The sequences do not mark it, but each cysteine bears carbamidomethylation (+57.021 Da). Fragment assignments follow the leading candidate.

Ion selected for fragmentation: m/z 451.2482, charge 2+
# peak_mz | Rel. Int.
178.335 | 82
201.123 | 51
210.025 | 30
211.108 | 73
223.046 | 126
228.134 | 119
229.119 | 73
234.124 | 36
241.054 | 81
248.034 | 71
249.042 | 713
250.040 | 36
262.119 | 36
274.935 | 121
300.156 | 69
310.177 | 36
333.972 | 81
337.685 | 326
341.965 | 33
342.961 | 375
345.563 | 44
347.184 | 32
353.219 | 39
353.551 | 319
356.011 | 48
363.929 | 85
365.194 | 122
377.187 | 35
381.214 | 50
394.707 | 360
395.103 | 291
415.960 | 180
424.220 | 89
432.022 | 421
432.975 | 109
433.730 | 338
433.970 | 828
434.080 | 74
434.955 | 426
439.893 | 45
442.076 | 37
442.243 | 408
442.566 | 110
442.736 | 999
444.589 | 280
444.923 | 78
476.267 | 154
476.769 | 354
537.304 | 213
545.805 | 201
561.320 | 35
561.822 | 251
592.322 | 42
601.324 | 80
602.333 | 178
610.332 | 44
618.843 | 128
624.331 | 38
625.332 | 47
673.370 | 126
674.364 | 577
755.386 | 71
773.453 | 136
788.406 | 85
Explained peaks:
y2 +YK: 310.177
y3 +N: 424.220
y4 +L: 537.304
y5 +H: 674.364
y5++: 337.685
y6 +N: 788.406
y6++: 394.707
b2 +IN: 228.134
b3 +H: 365.194
b5 +LN: 592.322
b6 +Y: 755.386
b2-NH3: 211.108
b3-H2O: 347.184
prec-H2O++: 442.243
prec-NH3++: 442.736
Top candidate: INHLNYK, near certain, 99%
PTMs: none
Calculated mass: 900.4818 Da
Error: +0.1 ppm
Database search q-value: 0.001
Observed mass: 900.482 Da
Specificity: one end was not made by the enzyme
Stretches of unproven order: none

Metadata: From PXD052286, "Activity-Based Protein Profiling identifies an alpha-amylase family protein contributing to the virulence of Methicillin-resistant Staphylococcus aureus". Sample: Staphylococcus aureus. Experimental condition: strain: USA300 JE2; material: cells; medium: tryptic soy agar with 100 mM MgCl2; time: 24 h growth; extract: streptavidin enrichment of probe-labelled proteins. Proteolytic enzyme: trypsin. Instrument and fragmentation method: LTQ Orbitrap, CID.